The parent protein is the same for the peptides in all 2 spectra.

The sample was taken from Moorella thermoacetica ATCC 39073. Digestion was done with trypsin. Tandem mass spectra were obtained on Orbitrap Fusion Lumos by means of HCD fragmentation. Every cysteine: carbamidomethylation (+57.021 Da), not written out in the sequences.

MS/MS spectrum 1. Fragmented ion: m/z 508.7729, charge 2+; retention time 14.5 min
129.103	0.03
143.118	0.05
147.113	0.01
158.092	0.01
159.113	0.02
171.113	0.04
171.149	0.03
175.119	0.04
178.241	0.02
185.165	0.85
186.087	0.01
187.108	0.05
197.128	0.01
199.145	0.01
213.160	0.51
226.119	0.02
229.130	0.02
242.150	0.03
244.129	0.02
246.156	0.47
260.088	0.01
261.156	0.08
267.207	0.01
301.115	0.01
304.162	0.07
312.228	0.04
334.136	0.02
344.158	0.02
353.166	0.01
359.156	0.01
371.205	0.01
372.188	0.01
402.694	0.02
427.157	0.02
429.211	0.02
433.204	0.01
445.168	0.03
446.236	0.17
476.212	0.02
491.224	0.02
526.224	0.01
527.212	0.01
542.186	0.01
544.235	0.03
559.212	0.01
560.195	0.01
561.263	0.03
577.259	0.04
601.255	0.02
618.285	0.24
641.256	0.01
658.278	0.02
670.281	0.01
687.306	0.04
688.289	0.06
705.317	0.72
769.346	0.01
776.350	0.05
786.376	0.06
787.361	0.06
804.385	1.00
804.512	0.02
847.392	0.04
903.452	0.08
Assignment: LVVSGDGQNK, 0.99
Matched peaks:
129.103	0.03 y1-H2O
143.118	0.05 ?
147.113	0.01 y1
158.092	0.01 internal GQ-CO
159.113	0.02 internal VS-CO
171.113	0.04 ?
171.149	0.03 internal VV-CO
175.119	0.04 ?
178.241	0.02 ?
185.165	0.85 a2
186.087	0.01 internal GQ
187.108	0.05 internal VS
197.128	0.01 ?
199.145	0.01 internal VV
213.160	0.51 b2
226.119	0.02 ?
229.130	0.02 ?
242.150	0.03 ?
244.129	0.02 y2-NH3
246.156	0.47 ?
260.088	0.01 internal SGD
261.156	0.08 y2
267.207	0.01 ?
301.115	0.01 internal DGQ
304.162	0.07 ?
312.228	0.04 b3
334.136	0.02 ?
344.158	0.02 y7-H2O^2
353.166	0.01 ?
359.156	0.01 internal VSGD
371.205	0.01 y3-H2O
372.188	0.01 y3-NH3
402.694	0.02 y8^2
427.157	0.02 ?
429.211	0.02 y4-NH3
433.204	0.01 ?
445.168	0.03 ?
446.236	0.17 y4
476.212	0.02 ?
491.224	0.02 ?
526.224	0.01 ?
527.212	0.01 ?
542.186	0.01 ?
544.235	0.03 y5-NH3
559.212	0.01 ?
560.195	0.01 ?
561.263	0.03 y5
577.259	0.04 ?
601.255	0.02 y6-NH3
618.285	0.24 y6
641.256	0.01 ?
658.278	0.02 ?
670.281	0.01 ?
687.306	0.04 y7-H2O
688.289	0.06 y7-NH3
705.317	0.72 y7
769.346	0.01 ?
776.350	0.05 ?
786.376	0.06 y8-H2O
787.361	0.06 y8-NH3
804.385	1.00 y8
804.512	0.02 ?
847.392	0.04 ?
903.452	0.08 y9
Looks chimeric with: GLAAQTGDER (2+, m/z 509.25): b2 171.113, y1 175.119, b3 242.150, y2 304.162, y4 476.212, y5 577.259, y7 776.350, y8 847.392

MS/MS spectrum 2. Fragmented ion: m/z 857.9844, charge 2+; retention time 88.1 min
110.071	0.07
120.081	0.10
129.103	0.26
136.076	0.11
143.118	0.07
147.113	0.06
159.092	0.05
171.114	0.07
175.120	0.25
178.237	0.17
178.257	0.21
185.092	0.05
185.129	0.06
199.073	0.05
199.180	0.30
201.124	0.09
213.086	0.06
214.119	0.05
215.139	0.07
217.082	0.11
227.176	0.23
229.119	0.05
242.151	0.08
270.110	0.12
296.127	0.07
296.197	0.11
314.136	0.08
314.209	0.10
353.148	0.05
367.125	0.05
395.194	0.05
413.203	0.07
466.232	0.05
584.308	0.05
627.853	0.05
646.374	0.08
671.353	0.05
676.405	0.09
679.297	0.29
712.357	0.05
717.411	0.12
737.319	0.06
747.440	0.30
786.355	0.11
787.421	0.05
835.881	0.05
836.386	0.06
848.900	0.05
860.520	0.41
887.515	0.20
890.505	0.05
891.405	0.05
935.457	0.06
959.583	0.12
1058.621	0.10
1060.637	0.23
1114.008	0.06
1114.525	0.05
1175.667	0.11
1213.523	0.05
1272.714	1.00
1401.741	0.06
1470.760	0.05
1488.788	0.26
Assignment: ILSEPDTVIATVVTTR, 0.99
Matched peaks:
110.071	0.07 ?
120.081	0.10 ?
129.103	0.26 ?
136.076	0.11 ?
143.118	0.07 ?
147.113	0.06 ?
159.092	0.05 ?
171.114	0.07 ?
175.120	0.25 y1
178.237	0.17 ?
178.257	0.21 ?
185.092	0.05 internal PD-CO
185.129	0.06 internal IA
199.073	0.05 internal SE-H2O
199.180	0.30 a2
201.124	0.09 internal LS
213.086	0.06 internal PD
214.119	0.05 ?
215.139	0.07 ?
217.082	0.11 internal SE
227.176	0.23 b2
229.119	0.05 ?
242.151	0.08 ?
270.110	0.12 ?
296.127	0.07 ?
296.197	0.11 b3-H2O
314.136	0.08 internal SEP
314.209	0.10 b3
353.148	0.05 ?
367.125	0.05 ?
395.194	0.05 ?
413.203	0.07 internal PDTV
466.232	0.05 ?
584.308	0.05 ?
627.853	0.05 y12-H2O^2
646.374	0.08 ?
671.353	0.05 ?
676.405	0.09 y6
679.297	0.29 ?
712.357	0.05 ?
717.411	0.12 ?
737.319	0.06 ?
747.440	0.30 y7
786.355	0.11 ?
787.421	0.05 ?
835.881	0.05 ?
836.386	0.06 ?
848.900	0.05 ?
860.520	0.41 y8
887.515	0.20 ?
890.505	0.05 ?
891.405	0.05 ?
935.457	0.06 ?
959.583	0.12 y9
1058.621	0.10 ?
1060.637	0.23 y10
1114.008	0.06 ?
1114.525	0.05 ?
1175.667	0.11 y11
1213.523	0.05 ?
1272.714	1.00 y12
1401.741	0.06 y13
1470.760	0.05 y14-H2O
1488.788	0.26 y14

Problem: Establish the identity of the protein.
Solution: Large ribosomal subunit protein bL25 (rplY, Q2RMC2).

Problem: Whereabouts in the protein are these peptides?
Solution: LVVSGDGQNK (64-73), ILSEPDTVIATVVTTR (172-187).

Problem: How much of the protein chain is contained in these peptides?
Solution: Coverage = 26/208 residues = 12%.